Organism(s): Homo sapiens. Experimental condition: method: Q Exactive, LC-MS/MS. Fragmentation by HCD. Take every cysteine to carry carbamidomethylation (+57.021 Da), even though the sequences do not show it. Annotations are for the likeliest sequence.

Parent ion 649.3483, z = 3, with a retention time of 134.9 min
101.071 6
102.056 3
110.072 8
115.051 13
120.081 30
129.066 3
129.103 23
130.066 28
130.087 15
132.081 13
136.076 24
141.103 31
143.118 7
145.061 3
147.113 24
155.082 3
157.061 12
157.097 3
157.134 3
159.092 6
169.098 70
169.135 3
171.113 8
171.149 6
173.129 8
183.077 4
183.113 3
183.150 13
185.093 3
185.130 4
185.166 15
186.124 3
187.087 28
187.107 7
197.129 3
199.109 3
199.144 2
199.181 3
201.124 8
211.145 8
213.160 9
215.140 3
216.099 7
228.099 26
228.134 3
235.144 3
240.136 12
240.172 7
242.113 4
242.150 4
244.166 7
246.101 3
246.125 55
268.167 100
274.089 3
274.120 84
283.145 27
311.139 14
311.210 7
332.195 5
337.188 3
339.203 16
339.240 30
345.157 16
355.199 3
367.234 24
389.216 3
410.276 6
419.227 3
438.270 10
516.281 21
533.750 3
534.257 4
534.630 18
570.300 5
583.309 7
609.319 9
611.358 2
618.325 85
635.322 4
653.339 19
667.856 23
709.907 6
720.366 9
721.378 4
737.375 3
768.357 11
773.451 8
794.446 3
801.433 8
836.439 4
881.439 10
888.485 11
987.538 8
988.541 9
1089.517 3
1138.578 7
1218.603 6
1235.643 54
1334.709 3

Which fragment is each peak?
147.113 [y1], 332.195 [y3], 419.227 [y4], 516.281 [y5], 653.339 [y6], 768.357 [y7], 881.439 [y8], 1138.578 [y11], 1235.643 [y12], 618.325 [y12(2+)], 1334.709 [y13], 667.856 [y13(2+)], 801.433 [y16(2+)], 534.630 [y16(3+)], 274.120 [b2], 345.157 [b3], 836.439 [b17(2+)], 129.103 [y1-18], 130.087 [y1-17], 635.322 [y6-18], 1218.603 [y12-17], 609.319 [y12-18(2+)], 246.125 [a2], 240.136 [int. APA], 242.113 [int. PGS], 268.167 [int. PAV], 339.203 [int. APAV], 355.199 [int. PGSL], 367.234 [int. PAVV], 583.309 [int. PGSLID], 101.071 [imm Q], 110.072 [imm H], 159.092 [imm W]

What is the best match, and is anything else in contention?
SWAPAVVPGSLIDHPSGQK
Match confidence: confident
Next best: -